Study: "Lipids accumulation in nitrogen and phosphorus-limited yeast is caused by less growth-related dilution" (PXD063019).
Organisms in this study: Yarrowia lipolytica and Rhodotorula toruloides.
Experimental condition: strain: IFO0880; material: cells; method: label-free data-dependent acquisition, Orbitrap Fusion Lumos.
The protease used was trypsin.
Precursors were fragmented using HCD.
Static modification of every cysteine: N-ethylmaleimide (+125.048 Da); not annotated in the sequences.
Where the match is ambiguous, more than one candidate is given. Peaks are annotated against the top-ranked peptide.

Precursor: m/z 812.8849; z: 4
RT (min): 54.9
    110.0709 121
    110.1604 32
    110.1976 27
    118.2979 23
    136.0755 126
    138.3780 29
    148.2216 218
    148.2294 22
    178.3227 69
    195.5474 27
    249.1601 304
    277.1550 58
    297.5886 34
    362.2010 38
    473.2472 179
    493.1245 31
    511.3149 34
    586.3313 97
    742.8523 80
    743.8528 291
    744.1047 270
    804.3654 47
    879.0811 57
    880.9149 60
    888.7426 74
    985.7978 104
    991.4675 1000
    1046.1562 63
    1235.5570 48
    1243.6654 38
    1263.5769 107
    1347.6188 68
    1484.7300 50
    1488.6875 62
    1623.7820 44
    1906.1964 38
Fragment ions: 473.2472 -> y5; 586.3313 -> y6 +L; 362.2010 -> y7++ +H; 1488.6875 -> y14; 991.4675 -> y27+++; 743.8528 -> y27++++; 277.1550 -> b2 +LY; 1623.7820 -> b14; 880.9149 -> b15++ +H; 1263.5769 -> b22++; 804.3654 -> y15-H2O++; 249.1601 -> a2; 110.0709 -> H immonium; 136.0755 -> Y immonium; 744.1047 -> y27++++ isotope
Match: LYPSRPSPGPECTLHPMTSYEGHLGGPSR
Chance of being right: 60%
Next best: something unlisted (40%)